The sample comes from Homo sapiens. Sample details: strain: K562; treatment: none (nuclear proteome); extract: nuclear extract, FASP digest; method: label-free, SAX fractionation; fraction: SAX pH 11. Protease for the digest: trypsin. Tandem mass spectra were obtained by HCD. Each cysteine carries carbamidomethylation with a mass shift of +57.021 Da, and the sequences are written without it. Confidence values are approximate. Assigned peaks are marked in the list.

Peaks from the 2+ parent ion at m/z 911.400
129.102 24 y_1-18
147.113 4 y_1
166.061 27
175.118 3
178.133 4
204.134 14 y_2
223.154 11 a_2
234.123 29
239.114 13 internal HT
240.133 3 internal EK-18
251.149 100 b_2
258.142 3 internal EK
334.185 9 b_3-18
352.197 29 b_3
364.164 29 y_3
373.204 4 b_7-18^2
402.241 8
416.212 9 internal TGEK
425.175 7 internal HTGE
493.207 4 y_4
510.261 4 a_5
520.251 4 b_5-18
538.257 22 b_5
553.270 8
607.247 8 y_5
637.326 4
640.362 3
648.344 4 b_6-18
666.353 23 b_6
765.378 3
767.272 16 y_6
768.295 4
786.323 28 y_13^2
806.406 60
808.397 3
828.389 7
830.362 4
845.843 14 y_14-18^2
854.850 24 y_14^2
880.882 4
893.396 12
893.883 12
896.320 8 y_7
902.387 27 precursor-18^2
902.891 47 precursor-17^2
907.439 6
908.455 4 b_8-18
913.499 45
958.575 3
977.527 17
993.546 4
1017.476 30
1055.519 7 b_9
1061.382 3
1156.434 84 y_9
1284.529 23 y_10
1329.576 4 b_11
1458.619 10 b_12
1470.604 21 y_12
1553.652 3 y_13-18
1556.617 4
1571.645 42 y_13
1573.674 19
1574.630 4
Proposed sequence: IHTGEKPYQ[Deamidated]CNECGK
Estimated probability: 35%
Competing matches: something else, probability 65%
Precursor neutral mass: 1820.785 Da